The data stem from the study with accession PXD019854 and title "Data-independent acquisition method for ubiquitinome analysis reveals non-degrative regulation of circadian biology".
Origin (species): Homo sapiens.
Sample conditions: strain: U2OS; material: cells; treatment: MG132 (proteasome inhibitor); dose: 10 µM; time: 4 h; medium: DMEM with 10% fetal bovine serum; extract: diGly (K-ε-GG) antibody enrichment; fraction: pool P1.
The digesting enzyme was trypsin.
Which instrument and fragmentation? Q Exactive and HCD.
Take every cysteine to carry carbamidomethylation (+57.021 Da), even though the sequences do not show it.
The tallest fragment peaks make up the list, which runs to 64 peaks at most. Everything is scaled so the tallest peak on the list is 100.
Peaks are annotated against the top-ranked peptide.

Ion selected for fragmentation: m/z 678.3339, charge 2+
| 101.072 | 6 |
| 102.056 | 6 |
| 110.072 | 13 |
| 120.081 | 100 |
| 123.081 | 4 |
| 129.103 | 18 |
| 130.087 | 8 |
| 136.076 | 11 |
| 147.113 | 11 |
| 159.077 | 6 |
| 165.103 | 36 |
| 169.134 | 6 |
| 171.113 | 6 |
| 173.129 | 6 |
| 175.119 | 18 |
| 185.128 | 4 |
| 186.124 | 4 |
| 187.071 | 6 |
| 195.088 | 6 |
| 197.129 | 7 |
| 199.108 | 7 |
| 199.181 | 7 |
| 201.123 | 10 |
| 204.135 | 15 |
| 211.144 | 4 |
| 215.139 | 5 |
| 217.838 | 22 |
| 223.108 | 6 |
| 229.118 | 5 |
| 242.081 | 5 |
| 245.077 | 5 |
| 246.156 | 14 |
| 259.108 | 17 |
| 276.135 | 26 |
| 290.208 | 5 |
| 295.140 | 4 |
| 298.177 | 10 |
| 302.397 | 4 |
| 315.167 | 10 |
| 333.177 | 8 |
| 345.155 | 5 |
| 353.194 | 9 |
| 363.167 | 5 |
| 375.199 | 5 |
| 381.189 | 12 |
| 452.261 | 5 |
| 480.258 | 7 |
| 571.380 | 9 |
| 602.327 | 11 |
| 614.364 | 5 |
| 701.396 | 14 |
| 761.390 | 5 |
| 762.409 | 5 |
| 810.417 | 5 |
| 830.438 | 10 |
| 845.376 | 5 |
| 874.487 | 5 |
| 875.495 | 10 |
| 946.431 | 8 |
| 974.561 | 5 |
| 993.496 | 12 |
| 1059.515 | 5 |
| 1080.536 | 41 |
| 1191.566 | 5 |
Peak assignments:
- 175.119: y1
- 246.156: y2
- 375.199: y3
- 602.327: y5
- 701.396: y6
- 830.438: y7
- 993.496: y8
- 1080.536: y9
- 276.135: b2
- 363.167: b3
- 1191.566: y10-NH3
- 259.108: b2-NH3
- 345.155: b3-H2O
- 201.123: internal EV-CO
- 229.118: internal EV
- 101.072: Q immonium
- 102.056: E immonium
- 120.081: F immonium
- 136.076: Y immonium
Candidates:
#1 FQSYEVNIEAR (prob. 99%)
Error: +1.1 ppm | Intensity explained: 47% | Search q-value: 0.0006 | Taxon: Homo sapiens | Order not fixed by the main ion series: F1-Q2, N7-I8